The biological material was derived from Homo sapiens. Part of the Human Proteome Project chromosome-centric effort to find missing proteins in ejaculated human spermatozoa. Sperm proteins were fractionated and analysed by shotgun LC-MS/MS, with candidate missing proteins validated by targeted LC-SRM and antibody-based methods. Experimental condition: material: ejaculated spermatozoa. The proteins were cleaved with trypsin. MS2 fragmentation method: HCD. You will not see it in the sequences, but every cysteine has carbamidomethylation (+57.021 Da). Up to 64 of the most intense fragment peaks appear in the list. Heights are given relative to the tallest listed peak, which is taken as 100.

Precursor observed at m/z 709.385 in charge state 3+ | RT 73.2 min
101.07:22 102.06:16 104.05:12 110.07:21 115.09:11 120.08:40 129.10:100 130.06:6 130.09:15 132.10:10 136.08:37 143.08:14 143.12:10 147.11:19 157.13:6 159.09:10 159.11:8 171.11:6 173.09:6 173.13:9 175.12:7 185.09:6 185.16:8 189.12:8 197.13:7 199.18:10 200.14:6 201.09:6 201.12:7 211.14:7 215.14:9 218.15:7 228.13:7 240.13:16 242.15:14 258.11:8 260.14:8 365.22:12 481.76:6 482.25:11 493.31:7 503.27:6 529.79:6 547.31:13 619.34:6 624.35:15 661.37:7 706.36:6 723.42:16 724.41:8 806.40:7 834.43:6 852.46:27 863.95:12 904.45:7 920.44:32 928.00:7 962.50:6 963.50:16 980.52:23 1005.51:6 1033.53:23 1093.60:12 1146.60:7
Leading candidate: AAEKGYSVGGLLQEVMKFAK, high
Mods: none
Molecular formula: C96H156N24O28S
Intensity explained: 74%
Cleavages seen: 14 of 19
Precursor neutral mass: 2125.133 Da
Peak annotations:
101.07 22 Q immonium
102.06 16 E immonium
104.05 12 M immonium
110.07 21 ?
115.09 11 a(2)+
120.08 40 F immonium
129.10 100 y(1)-H2O+
130.06 6 ?
130.09 15 y(1)-NH3+
132.10 10 ?
136.08 37 Y immonium
143.08 14 b(2)+
143.12 10 GL-CO internal
147.11 19 y(1)+
157.13 6 ?
159.09 10 ?
159.11 8 ?
171.11 6 GL internal
173.09 6 AE-CO internal
173.13 9 ?
175.12 7 ?
185.09 6 ?
185.16 8 ?
189.12 8 ?
197.13 7 ?
199.18 10 ?
200.14 6 y(2)-H2O+
201.09 6 AE internal
201.12 7 y(2)-NH3+
211.14 7 ?
215.14 9 ?
218.15 7 y(2)+
228.13 7 GGL internal
240.13 16 ?
242.15 14 LQ internal
258.11 8 QE internal
260.14 8 MK internal
365.22 12 y(3)+
481.76 6 y(8)-H2O++
482.25 11 y(8)-NH3++
493.31 7 y(4)+
503.27 6 ?
529.79 6 ?
547.31 13 y(9)++
619.34 6 ?
624.35 15 y(5)+
661.37 7 ?
706.36 6 ?
723.42 16 y(6)+
724.41 8 ?
806.40 7 b(8)+
834.43 6 ?
852.46 27 y(7)+
863.95 12 y(16)++
904.45 7 ?
920.44 32 b(10)+
928.00 7 y(17)++
962.50 6 ?
963.50 16 y(8)-NH3+
980.52 23 y(8)+
1005.51 6 ?
1033.53 23 b(11)+
1093.60 12 y(9)+
1146.60 7 b(12)+